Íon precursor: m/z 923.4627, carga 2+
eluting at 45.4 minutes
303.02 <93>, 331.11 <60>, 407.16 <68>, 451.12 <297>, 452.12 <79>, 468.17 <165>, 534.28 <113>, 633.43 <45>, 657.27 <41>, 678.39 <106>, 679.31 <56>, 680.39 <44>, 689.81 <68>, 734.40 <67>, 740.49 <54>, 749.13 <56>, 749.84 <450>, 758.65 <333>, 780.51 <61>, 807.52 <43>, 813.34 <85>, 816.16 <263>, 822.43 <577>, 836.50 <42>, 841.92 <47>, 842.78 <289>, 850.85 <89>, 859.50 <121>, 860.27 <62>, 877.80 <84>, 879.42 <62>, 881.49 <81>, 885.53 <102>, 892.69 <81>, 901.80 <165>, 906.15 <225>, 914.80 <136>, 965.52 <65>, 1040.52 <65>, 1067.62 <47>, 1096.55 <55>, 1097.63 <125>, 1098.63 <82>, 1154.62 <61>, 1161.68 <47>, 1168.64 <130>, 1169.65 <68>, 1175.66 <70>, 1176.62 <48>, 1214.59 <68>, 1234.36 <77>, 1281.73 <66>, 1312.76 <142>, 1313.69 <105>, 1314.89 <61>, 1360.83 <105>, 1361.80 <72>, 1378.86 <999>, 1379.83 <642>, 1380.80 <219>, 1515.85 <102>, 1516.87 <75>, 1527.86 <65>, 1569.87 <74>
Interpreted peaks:
m/z 303.02: a2
m/z 331.11: b2
m/z 468.17: b3
m/z 534.28: y5
m/z 633.43: y6
m/z 678.39: b5
m/z 679.31: b5 isotope
m/z 749.84: y14-H2O 2+ or b6
m/z 758.65: y14 2+
m/z 780.51: y7
m/z 836.50: b7
m/z 881.49: y8
m/z 914.80: precursor-H2O 2+
m/z 965.52: b8
m/z 1097.63: y10
m/z 1098.63: y10 isotope
m/z 1168.64: y11
m/z 1169.65: y11 isotope
m/z 1281.73: y12
m/z 1312.76: b11
m/z 1313.69: b11 isotope
m/z 1360.83: y13-H2O
m/z 1378.86: y13
m/z 1379.83: y13 isotope
m/z 1515.85: y14
m/z 1516.87: y14 isotope
m/z 1527.86: b13
Leading candidate: [Carbamidomethyl]-C[Carbamidomethyl]LHPLASETFVSKDGK
Chance of being right: 0.70
Alternatives: none close
Neutral mass: 1844.911 Da

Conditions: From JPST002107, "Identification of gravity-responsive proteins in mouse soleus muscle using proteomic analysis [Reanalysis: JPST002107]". The sample comes from Mus musculus. Peptides were generated by digestion with trypsin. The instrument was LTQ Orbitrap Elite. Fragments were measured at unit resolution, so match them within 0.5 m/z.